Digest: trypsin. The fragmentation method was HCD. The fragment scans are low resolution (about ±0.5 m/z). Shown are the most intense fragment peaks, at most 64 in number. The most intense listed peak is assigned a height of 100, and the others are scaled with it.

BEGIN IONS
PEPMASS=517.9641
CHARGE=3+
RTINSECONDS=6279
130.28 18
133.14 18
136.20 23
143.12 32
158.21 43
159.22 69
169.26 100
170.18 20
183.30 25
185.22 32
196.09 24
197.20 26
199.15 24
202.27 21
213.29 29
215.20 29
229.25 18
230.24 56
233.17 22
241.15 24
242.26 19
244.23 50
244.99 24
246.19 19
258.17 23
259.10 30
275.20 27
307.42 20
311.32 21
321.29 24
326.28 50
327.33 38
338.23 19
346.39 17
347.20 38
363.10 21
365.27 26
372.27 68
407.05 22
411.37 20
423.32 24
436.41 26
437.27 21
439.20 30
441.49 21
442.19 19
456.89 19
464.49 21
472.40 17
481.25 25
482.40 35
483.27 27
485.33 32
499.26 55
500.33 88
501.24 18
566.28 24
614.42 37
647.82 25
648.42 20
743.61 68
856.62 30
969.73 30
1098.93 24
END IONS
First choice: WAPVELIEELKPK
Confidence: high
Formula: C74H118N16O20 | Mass error: -0.2 ppm | Source protein: Acyl-CoA dehydrogenase, putative (DR_A0196, Q9RYW0) | Protein positions: 42-54 | Taxon: Deinococcus radiodurans | Precursor neutral mass: 1550.870 Da | Order taken from the database: W1-A2, P3-E5, E9-K11, P12-K13
Assignments:
- y2, 244.23
- y5, 614.42
- y6, 743.61
- y7, 856.62
- y8, 969.73
- y11^2+, 647.82
- b2, 258.17
- a2, 230.24
- y3 or y6^2+, 372.27
- y4 or y8^2+, 485.33
- immonium W, 159.22